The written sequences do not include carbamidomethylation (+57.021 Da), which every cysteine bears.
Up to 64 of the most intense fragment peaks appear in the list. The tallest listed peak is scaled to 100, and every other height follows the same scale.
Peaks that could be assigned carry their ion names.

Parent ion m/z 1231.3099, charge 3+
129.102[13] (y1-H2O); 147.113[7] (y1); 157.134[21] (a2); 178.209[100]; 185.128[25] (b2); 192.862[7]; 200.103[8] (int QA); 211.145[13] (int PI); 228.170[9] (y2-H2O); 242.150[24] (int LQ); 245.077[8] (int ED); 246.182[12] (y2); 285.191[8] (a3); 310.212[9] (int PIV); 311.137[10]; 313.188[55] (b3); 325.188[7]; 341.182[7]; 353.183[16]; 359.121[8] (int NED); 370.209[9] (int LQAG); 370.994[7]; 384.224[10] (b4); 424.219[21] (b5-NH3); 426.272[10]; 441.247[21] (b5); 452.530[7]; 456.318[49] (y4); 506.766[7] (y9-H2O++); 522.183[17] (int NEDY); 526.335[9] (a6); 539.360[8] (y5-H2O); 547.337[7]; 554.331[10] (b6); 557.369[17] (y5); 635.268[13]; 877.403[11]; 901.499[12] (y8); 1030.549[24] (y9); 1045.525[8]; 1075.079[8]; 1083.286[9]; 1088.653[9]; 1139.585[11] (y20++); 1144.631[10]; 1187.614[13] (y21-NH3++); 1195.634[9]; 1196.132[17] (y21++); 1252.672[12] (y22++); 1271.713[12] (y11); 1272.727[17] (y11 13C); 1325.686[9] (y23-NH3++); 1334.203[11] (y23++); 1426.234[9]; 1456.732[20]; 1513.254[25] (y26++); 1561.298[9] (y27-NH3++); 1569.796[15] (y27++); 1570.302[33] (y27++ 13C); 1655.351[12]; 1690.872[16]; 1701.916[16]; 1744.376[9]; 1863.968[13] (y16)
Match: ALQAGILNEDYIIEN[Deamidated]GIYNSLDKIESQETPIVK, 0.85; ALQAGILNEDYIIENGIYN[Deamidated]SLDKIESQETPIVK, 0.15
Modified residues: deamidation on N15; Calculated mass: 3690.8880 Da; Mass error: +5.4 ppm; Matched intensity: 65%; Bond coverage: 18 of 32; Neutral mass: 3690.908 Da; Order not shown by the fragments: A1-L2, N8-D10, E14-I17, Y18-D22, K23-I24, S26-E28, P30-I31

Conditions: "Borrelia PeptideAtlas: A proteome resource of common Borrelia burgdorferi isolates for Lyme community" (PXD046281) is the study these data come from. This one is from Borreliella burgdorferi.